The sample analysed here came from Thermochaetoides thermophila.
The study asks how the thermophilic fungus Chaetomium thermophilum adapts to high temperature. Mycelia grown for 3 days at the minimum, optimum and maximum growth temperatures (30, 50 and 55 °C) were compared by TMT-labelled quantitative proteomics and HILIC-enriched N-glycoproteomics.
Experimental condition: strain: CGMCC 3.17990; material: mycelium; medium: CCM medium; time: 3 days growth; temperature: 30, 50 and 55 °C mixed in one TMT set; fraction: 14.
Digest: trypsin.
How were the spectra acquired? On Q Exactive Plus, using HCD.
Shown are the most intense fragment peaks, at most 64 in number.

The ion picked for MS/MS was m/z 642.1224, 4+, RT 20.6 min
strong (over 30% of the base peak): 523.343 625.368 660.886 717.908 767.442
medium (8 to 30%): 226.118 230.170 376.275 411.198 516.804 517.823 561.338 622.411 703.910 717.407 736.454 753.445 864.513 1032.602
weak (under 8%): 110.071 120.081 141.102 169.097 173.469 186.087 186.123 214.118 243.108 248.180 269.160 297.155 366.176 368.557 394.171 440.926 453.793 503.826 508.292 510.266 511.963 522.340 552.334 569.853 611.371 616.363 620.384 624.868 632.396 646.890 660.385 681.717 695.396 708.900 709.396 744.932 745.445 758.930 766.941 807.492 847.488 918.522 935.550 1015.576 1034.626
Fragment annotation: [(376.275, "y1"), (523.343, "y2"), (622.411, "y3"), (736.454, "y4"), (807.492, "y5"), (864.513, "y6"), (935.550, "y7"), (1032.602, "y8"), (516.804, "y8 2+"), (453.793, "b4 2+"), (517.823, "b5 2+"), (561.338, "b6 2+"), (625.368, "b7 2+"), (660.886, "b8 2+"), (717.908, "b9 2+"), (767.442, "b10 2+"), (847.488, "y6-NH3"), (918.522, "y7-NH3"), (1015.576, "y8-NH3"), (508.292, "y8-NH3 2+"), (552.334, "b6-H2O 2+"), (616.363, "b7-H2O 2+"), (708.900, "b9-H2O 2+"), (709.396, "b9-NH3 2+"), (758.930, "b10-NH3 2+"), (141.102, "int. PA-CO"), (169.097, "int. PA"), (186.087, "int. AN"), (186.123, "int. NV-CO"), (214.118, "int. NV"), (226.118, "int. PAG"), (243.108, "int. GAN"), (297.155, "int. PAGA"), (411.198, "int. PAGAN"), (510.266, "int. PAGANV"), (120.081, "imm(F)"), (230.170, "cleaved tag")]
Rank 1: (+229.16)-K(+229.16)FTAQSQANVPAGANVFK(+229.16) 99%
Mods: a TMT 6/10/11-plex tag on the N-terminus, a TMT 6/10/11-plex tag on K1 and a TMT 6/10/11-plex tag on K18
Chemical formula: C108[13C]12H192N27[15N]3O31
Calculated monoisotopic mass: 2564.4683 Da
From protein: Putative ATP-binding cassette (ABC) transporter protein (CTHT_0046530, G0S9N5)
Protein positions: 112-129
Residues whose order the peaks leave open: K1-A4